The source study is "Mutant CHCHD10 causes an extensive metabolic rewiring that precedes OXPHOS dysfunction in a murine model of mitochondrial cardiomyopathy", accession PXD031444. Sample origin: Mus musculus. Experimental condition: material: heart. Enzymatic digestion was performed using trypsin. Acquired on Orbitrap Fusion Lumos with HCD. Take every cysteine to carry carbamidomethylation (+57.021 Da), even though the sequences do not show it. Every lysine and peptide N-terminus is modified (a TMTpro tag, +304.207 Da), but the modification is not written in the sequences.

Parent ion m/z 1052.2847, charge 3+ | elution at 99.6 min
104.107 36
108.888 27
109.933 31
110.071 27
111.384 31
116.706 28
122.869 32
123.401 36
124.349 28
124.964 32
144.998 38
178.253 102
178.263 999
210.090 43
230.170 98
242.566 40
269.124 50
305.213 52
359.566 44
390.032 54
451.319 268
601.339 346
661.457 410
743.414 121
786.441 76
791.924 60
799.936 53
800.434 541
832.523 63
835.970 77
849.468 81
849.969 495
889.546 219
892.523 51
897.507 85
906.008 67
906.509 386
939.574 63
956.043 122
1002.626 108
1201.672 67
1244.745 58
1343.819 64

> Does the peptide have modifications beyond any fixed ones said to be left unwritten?
Yes, it bears deamidation on N5.

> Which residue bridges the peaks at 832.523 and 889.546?
A gap of 57.023 fits glycine (G), residue mass 57.021.

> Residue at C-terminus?
It is lysine (K).

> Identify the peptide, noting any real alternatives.
1) KSDFN[Deamidated]GLNNVLVIELGGNPLK (very high, 98%)

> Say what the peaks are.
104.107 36 ?
108.888 27 ?
109.933 31 ?
110.071 27 ?
111.384 31 ?
116.706 28 ?
122.869 32 ?
123.401 36 ?
124.349 28 ?
124.964 32 ?
144.998 38 ?
178.253 102 ?
178.263 999 ?
210.090 43 ?
230.170 98 ?
242.566 40 ?
269.124 50 internal GNP
305.213 52 whole tag
359.566 44 ?
390.032 54 ?
451.319 268 y1
601.339 346 b5++
661.457 410 y3
743.414 121 b8++
786.441 76 ?
791.924 60 b9-NH3++
799.936 53 ?
800.434 541 b9++
832.523 63 y5
835.970 77 ?
849.468 81 ?
849.969 495 b10++
889.546 219 y6
892.523 51 ?
897.507 85 b11-H2O++
906.008 67 ?
906.509 386 b11++
939.574 63 b3
956.043 122 b12++
1002.626 108 y7
1201.672 67 b5
1244.745 58 y9
1343.819 64 y10